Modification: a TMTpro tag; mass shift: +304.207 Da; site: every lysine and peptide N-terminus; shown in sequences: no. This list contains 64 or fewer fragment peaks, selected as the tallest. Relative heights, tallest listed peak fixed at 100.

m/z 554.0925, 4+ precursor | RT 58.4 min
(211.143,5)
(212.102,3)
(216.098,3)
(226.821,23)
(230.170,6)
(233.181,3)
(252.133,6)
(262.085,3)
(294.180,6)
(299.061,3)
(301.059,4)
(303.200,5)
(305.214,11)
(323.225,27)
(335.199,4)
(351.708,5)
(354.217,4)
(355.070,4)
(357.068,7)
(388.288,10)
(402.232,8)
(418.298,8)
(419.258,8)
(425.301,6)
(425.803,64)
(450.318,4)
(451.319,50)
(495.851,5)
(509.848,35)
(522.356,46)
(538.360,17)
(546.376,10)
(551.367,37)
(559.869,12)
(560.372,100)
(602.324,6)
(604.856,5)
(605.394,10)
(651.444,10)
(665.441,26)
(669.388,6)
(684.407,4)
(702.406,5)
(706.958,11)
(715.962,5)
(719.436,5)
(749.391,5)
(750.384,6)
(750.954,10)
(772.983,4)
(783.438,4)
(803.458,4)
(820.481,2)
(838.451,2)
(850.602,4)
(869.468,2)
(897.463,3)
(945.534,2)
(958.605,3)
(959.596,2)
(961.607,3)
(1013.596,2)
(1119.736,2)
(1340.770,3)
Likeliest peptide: LKPATPLTNM(ox)AK
Confidence: very strong, 99%
Other candidates: -
Calculated mass: 2212.3435 Da; Precursor error: -1.2 ppm; Organism: Bdellovibrio bacteriovorus; Measured neutral mass: 2212.341 Da
Annotation: 451.319 -> y1, 522.356 -> y2, 669.388 -> y3, 335.199 -> y3²⁺, 783.438 -> y4, 418.298 -> b1, 850.602 -> b2, 425.803 -> b2²⁺, 509.848 -> b4²⁺, 1119.736 -> b5, 560.372 -> b5²⁺, 665.441 -> b7²⁺, 715.962 -> b8²⁺, 772.983 -> b9²⁺, 605.394 -> y3-CH4SO, 303.200 -> y3-CH4SO²⁺, 719.436 -> y4-CH4SO, 820.481 -> y5-CH4SO, 551.367 -> b5-H2O²⁺, 706.958 -> b8-H2O²⁺, 211.143 -> PL internal, 216.098 -> TN internal, 262.085 -> NM(ox) internal, 305.214 -> cleaved tag

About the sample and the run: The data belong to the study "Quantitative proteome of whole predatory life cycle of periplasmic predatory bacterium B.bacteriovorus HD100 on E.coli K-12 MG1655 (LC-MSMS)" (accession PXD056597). Organism of origin: Bdellovibrio bacteriovorus HD100. Digest: trypsin. Measurements were performed with Orbitrap Fusion Lumos as the instrument.